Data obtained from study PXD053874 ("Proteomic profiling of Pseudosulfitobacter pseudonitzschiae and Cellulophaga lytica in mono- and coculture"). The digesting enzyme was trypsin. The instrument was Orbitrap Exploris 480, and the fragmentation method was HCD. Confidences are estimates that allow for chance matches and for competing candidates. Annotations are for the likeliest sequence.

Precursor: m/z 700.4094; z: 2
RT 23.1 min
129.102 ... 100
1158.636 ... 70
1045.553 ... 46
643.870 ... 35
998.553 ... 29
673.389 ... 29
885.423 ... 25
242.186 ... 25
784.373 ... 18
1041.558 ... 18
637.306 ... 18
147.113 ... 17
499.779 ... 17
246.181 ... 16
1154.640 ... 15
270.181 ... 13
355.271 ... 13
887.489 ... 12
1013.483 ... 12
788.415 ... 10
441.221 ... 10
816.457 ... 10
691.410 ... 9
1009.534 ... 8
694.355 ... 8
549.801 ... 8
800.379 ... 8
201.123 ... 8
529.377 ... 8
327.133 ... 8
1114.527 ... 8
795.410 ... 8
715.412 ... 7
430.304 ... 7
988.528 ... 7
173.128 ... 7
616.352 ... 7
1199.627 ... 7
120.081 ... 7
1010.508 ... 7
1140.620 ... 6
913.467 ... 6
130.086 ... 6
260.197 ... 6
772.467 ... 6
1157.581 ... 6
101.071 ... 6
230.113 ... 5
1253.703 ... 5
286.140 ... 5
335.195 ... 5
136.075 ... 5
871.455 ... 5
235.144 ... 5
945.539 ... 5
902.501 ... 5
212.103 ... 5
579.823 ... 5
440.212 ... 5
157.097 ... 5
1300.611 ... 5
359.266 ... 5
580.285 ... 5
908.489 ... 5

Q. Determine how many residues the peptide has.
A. It has 13 residues.

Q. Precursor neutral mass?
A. Using (m/z − 1.00728) × 2, the mass is 1398.804 Da.

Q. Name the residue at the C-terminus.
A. That is lysine (K).

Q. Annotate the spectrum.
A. 129.102 = y1-18, 1158.636 = y11, 1045.553 = y10, 643.870 = y12^2, 242.186 = b2, 1041.558 = b10, 147.113 = y1, 246.181 = y2, 1154.640 = b11, 355.271 = b3, 887.489 = y8, 691.410 = precursor-18^2, 529.377 = y5, 430.304 = y4, 988.528 = y9, 1140.620 = y11-18, 130.086 = y1-17, 772.467 = y7, 101.071 = Q immonium, 1253.703 = b12, 286.140 = internal DVA, 871.455 = b8, 579.823 = y11^2, 359.266 = y3

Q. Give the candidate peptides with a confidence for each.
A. IKLGTDQDVAIVK (prob. 90%)
Another precursor seems to contribute: VTSNPLDPQITSK, 2+, precursor 700.38. Ions: 201.123 = b2, 335.195 = y3, 673.389 = y6, 788.415 = y7, 998.553 = y9, 1199.627 = y11